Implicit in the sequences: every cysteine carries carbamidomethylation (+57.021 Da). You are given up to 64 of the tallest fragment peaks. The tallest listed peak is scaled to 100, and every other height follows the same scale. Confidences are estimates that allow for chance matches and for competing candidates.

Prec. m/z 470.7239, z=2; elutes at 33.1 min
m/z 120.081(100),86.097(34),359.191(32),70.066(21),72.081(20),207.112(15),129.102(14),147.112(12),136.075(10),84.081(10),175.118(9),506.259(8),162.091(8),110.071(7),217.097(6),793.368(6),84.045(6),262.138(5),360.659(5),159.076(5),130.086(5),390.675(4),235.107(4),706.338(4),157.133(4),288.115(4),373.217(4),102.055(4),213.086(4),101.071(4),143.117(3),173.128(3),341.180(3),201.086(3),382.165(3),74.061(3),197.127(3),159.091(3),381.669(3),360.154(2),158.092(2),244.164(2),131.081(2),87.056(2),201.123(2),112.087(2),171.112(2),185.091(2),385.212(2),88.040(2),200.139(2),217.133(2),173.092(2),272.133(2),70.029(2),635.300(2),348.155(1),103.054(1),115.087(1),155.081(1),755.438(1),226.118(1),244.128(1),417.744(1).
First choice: FSAEFPDK
Estimated confidence: 0.99
Mods: none | Formula: C44H61N9O14 | Theoretical neutral mass: 939.4338 Da | Mass error: -0.6 ppm | Share of listed intensity explained: 64% | Bonds covered: 7 of 7 | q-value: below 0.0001 | Protein match: transketolase (PHATRDRAFT_29260, B7G5R3) | Position in protein: 318-325 | Taxon: Phaeodactylum tricornutum | Precursor neutral mass: 939.433 Da | Stretches of unproven order: none
Interpreted peaks: imm. P = 70.066, imm. E-H2O = 84.045, imm. K-NH3 = 84.081, imm. D = 88.040, imm. E = 102.055, imm. F = 120.081, y1-H2O = 129.102, y1-NH3 = 130.086, int(SA-CO) = 131.081, y1 = 147.112, int(SA) = 159.076, int(AE-CO) = 173.092, int(PD-CO) = 185.091, int(AE) = 201.086, a2 = 207.112, int(PD) = 213.086, b2-H2O = 217.097, b2 = 235.107, y2-H2O = 244.128, y2 = 262.138, int(SAE) = 288.115, y3-H2O = 341.180, int(AEF) = 348.155, y3 = 359.191, int(FPD) = 360.154, y4 = 506.259, y5 = 635.300, y6 = 706.338, y7 = 793.368

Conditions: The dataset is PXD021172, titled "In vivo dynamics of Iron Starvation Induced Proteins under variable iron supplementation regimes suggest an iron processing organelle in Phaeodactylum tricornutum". Source species: Phaeodactylum tricornutum. The sample: material: cells. Proteins were digested with trypsin. Spectrometer: Q Exactive Plus.